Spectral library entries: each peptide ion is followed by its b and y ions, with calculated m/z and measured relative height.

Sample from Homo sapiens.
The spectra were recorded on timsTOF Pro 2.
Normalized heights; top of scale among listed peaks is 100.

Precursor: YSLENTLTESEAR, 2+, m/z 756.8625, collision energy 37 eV
BEGIN PEAKS
{251.103, 13} = b2
{364.187, 29} = b3
{462.231, 45} = y4
{493.229, 35} = b4
{591.273, 51} = y5
{607.272, 47} = b5
{692.321, 100} = y6
{708.320, 32} = b6
{805.405, 98} = y7
{906.453, 34} = y8
{922.452, 7} = b8
{1020.496, 30} = y9
{1149.538, 38} = y10
END PEAKS

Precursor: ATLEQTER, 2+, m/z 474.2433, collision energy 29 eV
BEGIN PEAKS
{304.162, 3} = y2
{405.209, 22} = y3
{415.219, 5} = b4
{533.268, 52} = y4
{543.277, 2} = b5
{644.325, 7} = b6
{662.310, 100} = y5
{773.368, 4} = b7
{775.394, 91} = y6
{876.442, 7} = y7
END PEAKS

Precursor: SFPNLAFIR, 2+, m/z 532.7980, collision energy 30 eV
BEGIN PEAKS
{435.271, 31} = y3
{506.309, 52} = y4
{619.393, 48} = y5
{733.436, 77} = y6
{830.488, 100} = y7
END PEAKS

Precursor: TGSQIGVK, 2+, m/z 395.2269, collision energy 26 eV
BEGIN PEAKS
{246.181, 42} = y2
{303.203, 63} = y3
{374.167, 31} = b4
{416.287, 56} = y4
{487.251, 63} = b5
{544.273, 12} = b6
{544.345, 42} = y5
{631.377, 36} = y6
{688.399, 100} = y7
END PEAKS

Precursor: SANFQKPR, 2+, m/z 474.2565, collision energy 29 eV
BEGIN PEAKS
{272.172, 66} = y2
{400.267, 68} = y3
{528.325, 23} = y4
{675.394, 100} = y5
{773.394, 63} = b7
{789.437, 87} = y6
END PEAKS

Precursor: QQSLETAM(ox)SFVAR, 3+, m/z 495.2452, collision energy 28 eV
BEGIN PEAKS
{257.124, 63} = b2
{345.224, 71} = y3
{363.684, 80} = y6++
{457.241, 49} = b4
{492.293, 22} = y4
{514.247, 61} = y9++
{579.325, 89} = y5
{586.283, 9} = b5
{687.331, 100} = b6
{726.360, 80} = y6
{758.368, 50} = b7
{797.397, 31} = y7
END PEAKS

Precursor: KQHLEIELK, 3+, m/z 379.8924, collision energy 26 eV
BEGIN PEAKS
{260.197, 42} = y2
{389.239, 77} = y3
{394.220, 64} = b3
{439.740, 58} = b7++
{502.324, 100} = y4
{507.304, 46} = b4
{631.366, 31} = y5
{636.346, 51} = b5
{744.450, 32} = y6
{749.430, 40} = b6
{878.473, 25} = b7
END PEAKS

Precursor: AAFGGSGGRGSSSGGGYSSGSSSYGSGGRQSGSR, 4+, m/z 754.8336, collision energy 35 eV
BEGIN PEAKS
{290.150, 52} = b3
{319.172, 29} = y3
{347.171, 33} = b4
{404.193, 14} = b5
{453.215, 49} = b11++
{491.225, 49} = b6
{534.263, 31} = y5
{556.266, 39} = y11++
{599.782, 35} = y12++
{625.779, 100} = b16++
{643.298, 52} = y13++
{686.814, 31} = y14++
{715.324, 54} = y15++
{750.827, 57} = b18++
{758.840, 53} = y16++
{761.369, 46} = b9
{794.343, 37} = b19++
{802.356, 86} = y17++
{818.390, 35} = b10
{866.370, 10} = b21++
{883.888, 74} = y18++
{905.422, 33} = b11
{912.399, 30} = y19++
{940.910, 25} = y20++
{953.402, 41} = b23++
{969.420, 63} = y21++
{1012.936, 19} = y22++
{1056.452, 47} = y23++
{1063.444, 43} = b25++
{1079.486, 28} = b13
{1136.508, 18} = b14
{1193.529, 13} = b15
{1250.551, 20} = b16
END PEAKS